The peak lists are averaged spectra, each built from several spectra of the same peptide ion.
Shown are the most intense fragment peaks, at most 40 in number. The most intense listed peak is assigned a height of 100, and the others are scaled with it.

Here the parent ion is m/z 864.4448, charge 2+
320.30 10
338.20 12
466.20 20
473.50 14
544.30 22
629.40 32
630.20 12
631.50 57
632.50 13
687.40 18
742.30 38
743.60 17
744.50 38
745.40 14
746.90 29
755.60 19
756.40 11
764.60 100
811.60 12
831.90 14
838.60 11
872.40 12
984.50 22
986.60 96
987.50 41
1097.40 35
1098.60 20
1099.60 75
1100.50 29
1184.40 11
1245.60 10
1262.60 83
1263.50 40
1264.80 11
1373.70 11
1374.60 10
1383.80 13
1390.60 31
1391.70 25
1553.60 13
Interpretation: AEHQYLNQLSAQGIR (99%)
Mods: none
Bond coverage: 12 of 14
Taxon: Escherichia coli
Peak assignments:
| m/z | ion |
|---|---|
| 764.60 | y13^2 |
| 986.60 | y9 |
| 1262.60 | y11 |
| 1099.60 | y10 |
| 631.50 | y6 |
| 987.50 | y9 M+1 |
| 1263.50 | y11 M+1 |
| 742.30 | b6 |
| 744.50 | y7 |
| 1097.40 | b9 |
| 629.40 | b5 |
| 1390.60 | y12 |
| 1100.50 | y10 M+1 |
| 1391.70 | y12 M+1 |
| 544.30 | y5 |
| 984.50 | b8 |
| 466.20 | b4 |
| 1098.60 | b9 M+1 |
| 755.60 | y13-18^2 |
| 473.50 | y4 |
| 745.40 | y7 M+1 |
| 632.50 | y6 M+1 |
| 1553.60 | b14 |
| 1383.80 | b12 |
| 872.40 | y8 |
| 338.20 | b3 |
| 1373.70 | y12-17 |
| 1184.40 | b10 |
| 1374.60 | y12-17 M+1 |
| 320.30 | b3-18 |
| 1245.60 | y11-17 |

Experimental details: The sample analysed here came from Escherichia coli. Note that fragmentation was by CID. The fragment scans are low resolution (about ±0.5 m/z).